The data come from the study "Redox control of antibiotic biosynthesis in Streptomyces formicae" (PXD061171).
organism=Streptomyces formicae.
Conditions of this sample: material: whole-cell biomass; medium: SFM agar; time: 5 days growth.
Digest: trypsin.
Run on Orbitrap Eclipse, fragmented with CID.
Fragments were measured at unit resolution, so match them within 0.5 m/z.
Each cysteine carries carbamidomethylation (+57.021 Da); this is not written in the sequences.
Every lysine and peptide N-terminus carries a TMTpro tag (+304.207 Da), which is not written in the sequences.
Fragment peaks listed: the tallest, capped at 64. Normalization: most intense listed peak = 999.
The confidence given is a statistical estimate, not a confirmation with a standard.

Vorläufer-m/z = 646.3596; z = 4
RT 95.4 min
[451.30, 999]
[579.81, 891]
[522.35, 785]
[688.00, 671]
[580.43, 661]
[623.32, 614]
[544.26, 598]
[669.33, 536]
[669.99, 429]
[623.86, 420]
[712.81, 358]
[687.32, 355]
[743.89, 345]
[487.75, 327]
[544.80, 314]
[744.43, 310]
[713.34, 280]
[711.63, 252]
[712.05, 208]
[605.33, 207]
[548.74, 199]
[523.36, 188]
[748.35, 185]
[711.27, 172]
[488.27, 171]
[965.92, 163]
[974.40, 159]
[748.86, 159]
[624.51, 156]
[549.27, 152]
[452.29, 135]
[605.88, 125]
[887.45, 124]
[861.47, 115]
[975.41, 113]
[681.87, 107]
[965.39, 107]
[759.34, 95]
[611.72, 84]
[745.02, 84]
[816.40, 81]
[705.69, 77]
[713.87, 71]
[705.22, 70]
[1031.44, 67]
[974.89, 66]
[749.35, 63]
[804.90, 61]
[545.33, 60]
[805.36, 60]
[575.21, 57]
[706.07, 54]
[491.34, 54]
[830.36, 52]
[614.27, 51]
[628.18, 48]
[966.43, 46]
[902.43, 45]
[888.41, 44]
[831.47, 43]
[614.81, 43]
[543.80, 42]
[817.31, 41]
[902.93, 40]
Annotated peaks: y1 451.30, y2 522.35, y7(2+) 491.34, y9(2+) 605.33, y11(2+) 669.33, y12(2+) 712.81, y13(2+) 748.35, y14(2+) 804.90, b10(2+) 623.32, b12(2+) 687.32, b13(2+) 743.89, b16(2+) 902.43, b6 or y15(2+) 861.47, b7 or b18(2+) 974.40, y1 M+1 452.29, y2 M+1 523.36
Hits:
#1 AGAIDELLASGALDDSSGLAK: very high, 99%
Modified residues: only the fixed ones; Backbone bonds with an ion: 10 of 20; Observed mass: 2581.409 Da; Order not fixed by the main ion series: A1-L7, G11-A12, D15-S16, S17-L19